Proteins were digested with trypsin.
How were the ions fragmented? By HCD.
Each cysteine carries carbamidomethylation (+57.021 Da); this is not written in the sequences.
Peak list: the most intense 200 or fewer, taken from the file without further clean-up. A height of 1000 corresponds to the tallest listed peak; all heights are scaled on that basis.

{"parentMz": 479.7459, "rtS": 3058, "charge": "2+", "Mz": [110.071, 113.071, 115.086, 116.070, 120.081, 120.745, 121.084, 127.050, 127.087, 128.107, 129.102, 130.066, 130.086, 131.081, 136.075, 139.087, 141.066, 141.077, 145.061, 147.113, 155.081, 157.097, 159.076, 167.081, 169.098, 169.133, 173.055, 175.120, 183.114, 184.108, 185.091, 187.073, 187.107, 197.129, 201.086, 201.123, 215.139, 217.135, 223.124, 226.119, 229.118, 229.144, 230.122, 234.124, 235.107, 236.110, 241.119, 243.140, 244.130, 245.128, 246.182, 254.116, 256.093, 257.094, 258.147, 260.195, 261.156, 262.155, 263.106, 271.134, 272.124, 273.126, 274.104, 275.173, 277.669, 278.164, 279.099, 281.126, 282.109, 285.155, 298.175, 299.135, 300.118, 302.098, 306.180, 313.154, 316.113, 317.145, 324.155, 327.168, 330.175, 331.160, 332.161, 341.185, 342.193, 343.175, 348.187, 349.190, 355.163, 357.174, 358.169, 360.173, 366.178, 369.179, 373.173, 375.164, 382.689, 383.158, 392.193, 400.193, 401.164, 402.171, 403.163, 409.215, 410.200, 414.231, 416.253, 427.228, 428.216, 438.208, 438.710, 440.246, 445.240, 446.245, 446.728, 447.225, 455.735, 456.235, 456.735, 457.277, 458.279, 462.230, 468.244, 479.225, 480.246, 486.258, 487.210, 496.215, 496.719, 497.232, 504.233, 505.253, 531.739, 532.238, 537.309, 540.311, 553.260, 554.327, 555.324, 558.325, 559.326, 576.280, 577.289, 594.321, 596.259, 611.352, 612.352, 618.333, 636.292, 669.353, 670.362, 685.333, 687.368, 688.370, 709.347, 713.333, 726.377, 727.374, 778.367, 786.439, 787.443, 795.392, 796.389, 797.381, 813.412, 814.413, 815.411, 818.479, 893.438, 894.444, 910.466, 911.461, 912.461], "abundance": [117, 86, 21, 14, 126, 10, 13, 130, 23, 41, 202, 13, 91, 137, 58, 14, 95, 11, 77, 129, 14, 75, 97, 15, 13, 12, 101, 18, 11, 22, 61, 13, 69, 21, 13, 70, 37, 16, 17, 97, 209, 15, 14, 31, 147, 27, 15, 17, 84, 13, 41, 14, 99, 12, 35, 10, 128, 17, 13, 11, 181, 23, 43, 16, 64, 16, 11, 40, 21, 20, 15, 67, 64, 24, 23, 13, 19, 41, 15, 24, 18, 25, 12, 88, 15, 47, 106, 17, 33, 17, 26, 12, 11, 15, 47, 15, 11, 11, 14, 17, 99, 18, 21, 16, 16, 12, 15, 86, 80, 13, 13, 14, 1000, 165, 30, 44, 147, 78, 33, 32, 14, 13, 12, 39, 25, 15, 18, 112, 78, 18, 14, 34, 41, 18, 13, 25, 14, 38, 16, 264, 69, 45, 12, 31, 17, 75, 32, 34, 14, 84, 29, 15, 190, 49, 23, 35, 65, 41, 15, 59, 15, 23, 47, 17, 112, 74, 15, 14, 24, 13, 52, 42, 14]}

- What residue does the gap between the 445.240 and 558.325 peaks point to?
  gap=113.085; residue=leucine or isoleucine (L/I); residue mass=113.084

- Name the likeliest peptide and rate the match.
    GDVEIPSNK - 99%

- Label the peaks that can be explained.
  147.113 y1, 261.156 y2, 348.187 y3, 445.240 y4, 223.124 y4++, 558.325 y5, 687.368 y6, 786.439 y7, 173.055 b2, 272.124 b3, 401.164 b4, 129.102 y1-H2O, 130.086 y1-NH3, 330.175 y3-H2O, 331.160 y3-NH3, 427.228 y4-H2O, 428.216 y4-NH3, 540.311 y5-H2O, 669.353 y6-H2O, 254.116 b3-H2O, 383.158 b4-H2O, 145.061 a2, 244.130 a3, 373.173 a4, 157.097 int(PS-CO), 167.081 int(PS-H2O), 185.091 int(PS), 201.123 int(VE-CO), 229.118 int(VE), 281.126 int(PSN-H2O), 298.175 int(IPS), 299.135 int(PSN), 230.122 int(VE) 13C, 273.126 b3 13C, 332.161 y3-NH3 13C, 349.190 y3 13C, 402.171 b4 13C, 446.245 y4 13C, 559.326 y5 13C, 670.362 y6-H2O 13C, 688.370 y6 13C, 787.443 y7 13C

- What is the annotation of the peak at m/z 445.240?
  Assignment for m/z 445.240: y4, i.e. the last 4 residues (PSNK), charge 1+.

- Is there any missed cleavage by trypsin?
  Missed cleavages: none.

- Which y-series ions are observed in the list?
  y1, y2, y3, y4, y5, y6 and y7.